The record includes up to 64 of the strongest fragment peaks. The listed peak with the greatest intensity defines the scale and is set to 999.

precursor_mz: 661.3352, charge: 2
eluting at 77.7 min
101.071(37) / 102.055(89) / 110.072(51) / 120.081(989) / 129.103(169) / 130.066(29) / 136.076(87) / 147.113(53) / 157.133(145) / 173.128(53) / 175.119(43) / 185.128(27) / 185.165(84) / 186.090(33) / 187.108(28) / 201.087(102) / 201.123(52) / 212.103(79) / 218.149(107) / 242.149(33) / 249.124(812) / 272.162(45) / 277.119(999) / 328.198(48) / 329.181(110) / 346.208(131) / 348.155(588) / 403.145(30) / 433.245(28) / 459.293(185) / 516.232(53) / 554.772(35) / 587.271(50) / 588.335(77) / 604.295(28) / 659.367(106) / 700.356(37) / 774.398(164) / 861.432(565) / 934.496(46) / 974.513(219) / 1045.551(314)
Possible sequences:
  FEALSDAELQAK	confident
Mods: none
Elemental formula: C58H92N14O21
Calculated mass: 1320.6561 Da
Explained intensity: 89%
Bonds covered: 10 of 11
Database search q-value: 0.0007
Measured neutral mass: 1320.656 Da
Residues the ladder does not order: F1-E2
Identified fragments: 147.113 is y1; 218.149 is y2; 346.208 is y3; 459.293 is y4; 588.335 is y5; 659.367 is y6; 774.398 is y7; 861.432 is y8; 974.513 is y9; 1045.551 is y10; 277.119 is b2; 348.155 is b3; 129.103 is y1-18; 201.123 is y2-17; 328.198 is y3-18; 329.181 is y3-17; 249.124 is a2; 157.133 is internal-AL-28; 185.128 is internal-AL; 201.087 is internal-EA; 242.149 is internal-LQ; 272.162 is internal-ALS; 403.145 is internal-SDAE; 101.071 is immonium Q; 102.055 is immonium E; 120.081 is immonium F

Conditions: Digestion was done with trypsin. MS/MS on Q Exactive HF, fragmentation by HCD.